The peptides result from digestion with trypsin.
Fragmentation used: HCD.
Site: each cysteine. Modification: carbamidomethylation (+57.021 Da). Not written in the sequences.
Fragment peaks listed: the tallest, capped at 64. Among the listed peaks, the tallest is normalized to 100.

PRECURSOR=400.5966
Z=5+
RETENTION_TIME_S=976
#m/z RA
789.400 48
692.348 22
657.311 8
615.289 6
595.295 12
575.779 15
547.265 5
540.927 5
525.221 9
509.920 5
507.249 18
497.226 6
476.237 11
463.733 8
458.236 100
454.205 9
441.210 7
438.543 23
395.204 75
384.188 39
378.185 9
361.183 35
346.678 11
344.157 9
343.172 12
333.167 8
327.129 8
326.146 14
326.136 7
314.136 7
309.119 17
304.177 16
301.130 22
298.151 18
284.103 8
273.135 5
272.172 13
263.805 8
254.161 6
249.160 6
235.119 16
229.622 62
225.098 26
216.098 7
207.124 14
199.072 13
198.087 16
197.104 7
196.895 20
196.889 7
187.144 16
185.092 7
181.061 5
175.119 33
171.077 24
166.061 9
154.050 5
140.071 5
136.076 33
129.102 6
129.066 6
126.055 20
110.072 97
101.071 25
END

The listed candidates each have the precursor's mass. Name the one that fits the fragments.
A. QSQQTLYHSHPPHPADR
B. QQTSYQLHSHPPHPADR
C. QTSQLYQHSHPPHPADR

The answer is QSQQTLYHSHPPHPADR, option A. The b and y ions that match come to 21 for A, 15 for B and 15 for C.

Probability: 99%
Peak annotations:
ion	m/z
y4	458.236
imm(H)	110.072
y7++	395.204
y4++	229.622
y7	789.400
y10+++	384.188
y3	361.183
y1	175.119
imm(Y)	136.076
internal HS	225.098
a1	101.071
y11+++	438.543
internal YH	301.130
y6	692.348
y5++	298.151
y9++	507.249
internal HP	235.119
b2-H2O	198.087
y10++	575.779
b3-H2O	326.146
internal HP-CO	207.124
b2-NH3	199.072
y5	595.295
y3-H2O	343.172
y6++	346.678
y12+++	476.237
b3	344.157
internal YHSH	525.221
b4-H2O	454.205
b3-NH3	327.129
y7+++	263.805
y11++	657.311
y8++	463.733
internal HS-CO	197.104
y4-NH3	441.210
b2	216.098
internal PPHPAD	615.289
internal YH-CO	273.135
y13+++	509.920